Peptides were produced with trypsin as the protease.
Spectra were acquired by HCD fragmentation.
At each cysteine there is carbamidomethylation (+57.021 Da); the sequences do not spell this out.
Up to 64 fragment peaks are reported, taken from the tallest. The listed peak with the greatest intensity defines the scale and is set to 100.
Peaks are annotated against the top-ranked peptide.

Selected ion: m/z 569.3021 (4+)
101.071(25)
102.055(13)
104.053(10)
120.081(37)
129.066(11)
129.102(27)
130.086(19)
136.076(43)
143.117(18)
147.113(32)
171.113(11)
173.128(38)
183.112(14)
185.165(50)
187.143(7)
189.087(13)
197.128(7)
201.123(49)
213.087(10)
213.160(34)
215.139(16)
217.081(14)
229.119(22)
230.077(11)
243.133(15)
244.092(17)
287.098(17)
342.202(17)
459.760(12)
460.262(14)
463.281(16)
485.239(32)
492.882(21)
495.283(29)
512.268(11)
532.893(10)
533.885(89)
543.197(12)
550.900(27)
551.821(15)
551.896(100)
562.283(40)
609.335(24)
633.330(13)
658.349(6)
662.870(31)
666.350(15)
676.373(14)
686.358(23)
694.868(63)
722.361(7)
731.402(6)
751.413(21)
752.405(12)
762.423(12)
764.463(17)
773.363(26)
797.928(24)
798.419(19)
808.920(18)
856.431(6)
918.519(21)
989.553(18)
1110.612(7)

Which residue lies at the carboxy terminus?
The residue is lysine (K).

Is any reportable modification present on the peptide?
Yes. What should be reported: oxidation on M16.

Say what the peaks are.
147.113 is y1 | 762.423 is y6 | 918.519 is y8 | 459.760 is y8(2+) | 989.553 is y9 | 495.283 is y9(2+) | 551.821 is y10(2+) | 609.335 is y11(2+) | 666.350 is y12(2+) | 694.868 is y13(2+) | 751.413 is y14(2+) | 808.920 is y15(2+) | 213.160 is b2 | 342.202 is b3 | 658.349 is b6 | 773.363 is b7 | 129.102 is y1-H2O | 130.086 is y1-NH3 | 463.281 is y9-CH4SO(2+) | 662.870 is y13-CH4SO(2+) | 686.358 is y13-NH3(2+) | 512.268 is b5-H2O | 185.165 is a2 | 287.098 is GND internal | 101.071 is Imm-Q | 102.055 is Imm-E | 104.053 is Imm-M | 460.262 is y8(2+) isotope

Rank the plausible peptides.
1. VIESTQDLGNDLAGVM(ox)ALQRK	99%

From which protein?
Spectrin beta chain, non-erythrocytic 1 (SPTBN1, Q01082), residues 977 to 997.